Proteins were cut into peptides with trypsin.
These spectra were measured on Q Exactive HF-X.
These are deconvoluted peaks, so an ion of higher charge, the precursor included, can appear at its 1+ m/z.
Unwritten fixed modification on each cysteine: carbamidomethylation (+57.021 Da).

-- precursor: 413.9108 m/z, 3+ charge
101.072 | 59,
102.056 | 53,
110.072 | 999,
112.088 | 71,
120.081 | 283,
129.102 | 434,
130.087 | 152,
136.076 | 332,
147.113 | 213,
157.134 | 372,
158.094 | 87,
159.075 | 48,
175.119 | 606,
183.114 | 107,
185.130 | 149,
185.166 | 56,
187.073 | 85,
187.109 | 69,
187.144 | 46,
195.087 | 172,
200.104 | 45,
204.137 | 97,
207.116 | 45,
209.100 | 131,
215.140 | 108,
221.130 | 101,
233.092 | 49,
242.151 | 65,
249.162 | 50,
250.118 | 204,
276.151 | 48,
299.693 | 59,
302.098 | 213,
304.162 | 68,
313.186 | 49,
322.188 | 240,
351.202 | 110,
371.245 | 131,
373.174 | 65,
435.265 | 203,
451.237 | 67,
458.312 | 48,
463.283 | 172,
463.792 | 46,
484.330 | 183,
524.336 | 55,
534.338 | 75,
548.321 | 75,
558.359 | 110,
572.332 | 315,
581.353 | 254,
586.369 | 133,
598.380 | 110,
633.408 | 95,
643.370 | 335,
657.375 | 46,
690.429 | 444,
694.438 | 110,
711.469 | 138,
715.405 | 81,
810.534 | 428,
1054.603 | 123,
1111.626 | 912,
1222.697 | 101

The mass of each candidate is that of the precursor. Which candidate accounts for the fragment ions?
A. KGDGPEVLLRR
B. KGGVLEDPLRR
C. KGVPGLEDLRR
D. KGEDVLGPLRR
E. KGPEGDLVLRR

Answer: D

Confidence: 99%
Interpreted peaks:
y10: 1111.626
y1: 175.119
y7: 810.534
y5-NH3: 581.353
internal GED: 302.098
y8(2+): 463.283
y6: 711.469
y9: 1054.603
y6-NH3: 694.438
y5: 598.380
y1-NH3: 158.094
R-NH3 immonium: 112.088
y5(2+): 299.693
y4-NH3: 524.336
E immonium: 102.056